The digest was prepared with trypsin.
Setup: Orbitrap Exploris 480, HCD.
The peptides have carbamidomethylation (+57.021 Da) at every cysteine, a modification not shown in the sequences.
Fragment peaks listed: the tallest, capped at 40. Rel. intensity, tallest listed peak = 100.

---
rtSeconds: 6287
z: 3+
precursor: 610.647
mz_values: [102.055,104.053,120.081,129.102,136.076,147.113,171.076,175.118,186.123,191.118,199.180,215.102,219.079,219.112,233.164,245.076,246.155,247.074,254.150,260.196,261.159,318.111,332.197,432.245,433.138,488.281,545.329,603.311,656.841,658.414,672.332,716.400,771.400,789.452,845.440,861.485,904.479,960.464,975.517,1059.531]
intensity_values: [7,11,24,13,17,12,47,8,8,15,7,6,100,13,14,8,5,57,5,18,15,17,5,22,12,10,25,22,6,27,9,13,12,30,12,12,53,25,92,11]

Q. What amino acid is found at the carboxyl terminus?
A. Arginine, i.e. R.

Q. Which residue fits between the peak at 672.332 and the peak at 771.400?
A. Peak-to-peak difference 99.068; matches valine (V), residue mass 99.068.

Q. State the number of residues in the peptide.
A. The peptide is 17 residues long.

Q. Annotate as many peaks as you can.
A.
y1 175.118
y2 246.155
y4 488.281
y5 603.311
y6 716.400
y7 845.440
y8 960.464
y9 1059.531
y12^2+ 656.841
b2 219.112
b3 332.197
b7 672.332
b8 771.400
a2 191.118
internal PGV 254.150
imm(E) 102.055
imm(F) 120.081

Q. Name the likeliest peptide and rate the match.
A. AFIADPGVVDELDEIAR (very strong)
Probable co-eluting peptide: DMADMLLGDIK/2 at m/z 611.29, with y1 147.113, b2 247.074, y2 260.196, b3 318.111, y4 432.245, b4 433.138, y5 545.329, y6 658.414, y7 789.452, y8 904.479, y9 975.517